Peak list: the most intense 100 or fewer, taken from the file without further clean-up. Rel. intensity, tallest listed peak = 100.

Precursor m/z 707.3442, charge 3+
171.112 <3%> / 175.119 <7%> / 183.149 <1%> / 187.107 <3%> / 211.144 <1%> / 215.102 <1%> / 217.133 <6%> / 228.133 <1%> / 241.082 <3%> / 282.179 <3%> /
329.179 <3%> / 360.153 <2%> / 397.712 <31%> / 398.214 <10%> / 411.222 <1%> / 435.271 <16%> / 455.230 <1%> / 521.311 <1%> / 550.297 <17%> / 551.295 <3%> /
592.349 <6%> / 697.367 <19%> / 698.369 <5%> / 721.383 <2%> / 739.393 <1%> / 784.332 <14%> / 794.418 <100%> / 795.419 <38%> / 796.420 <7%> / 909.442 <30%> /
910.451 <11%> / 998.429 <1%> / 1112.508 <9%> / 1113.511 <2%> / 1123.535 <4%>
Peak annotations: y1 = 175.119, y3 = 435.271, y4 = 550.297, y5 = 697.367, y6 = 794.418, y6²⁺ = 397.712, y7 = 909.442, y7²⁺ = 455.230, y9 = 1123.535, b2 = 171.112, b3 = 228.133, b4 = 329.179, b8 = 739.393, b11 = 1112.508, b6-H2O = 521.311, b7-H2O = 592.349, b8-H2O = 721.383, int PL-CO = 183.149, int DV-CO = 187.107, int PL = 211.144, int DV = 215.102, int PLA = 282.179, int DPF = 360.153, int PLAE = 411.222, y6²⁺ iso1 = 398.214, y4 iso1 = 551.295, y5 iso1 = 698.369, y6 iso1 = 795.419, y6 iso2 = 796.420, y7 iso1 = 910.451, b11 iso1 = 1113.511
Best candidate: VAGTPLAEEEDVDPFDFIR, 99%
Mass error: -0.1 ppm
Explained intensity: 94%
Bond coverage: 12 of 18
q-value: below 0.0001
Protein: Biotin synthase (bioB, Q88QX2)
Position in protein: 233-251
Stretches of unproven order: V1-A2, P5-E8, F17-I18

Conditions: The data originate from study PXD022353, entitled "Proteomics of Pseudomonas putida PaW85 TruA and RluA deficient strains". The analysed material came from Pseudomonas putida KT2440. Conditions of this sample: strain: PaW85 (KT2440 isogenic); material: whole cells; genotype: rluA deletion; medium: M9 glucose + casamino acids; time: mid-log phase. Enzyme: trypsin. MS/MS acquired on LTQ Orbitrap XL.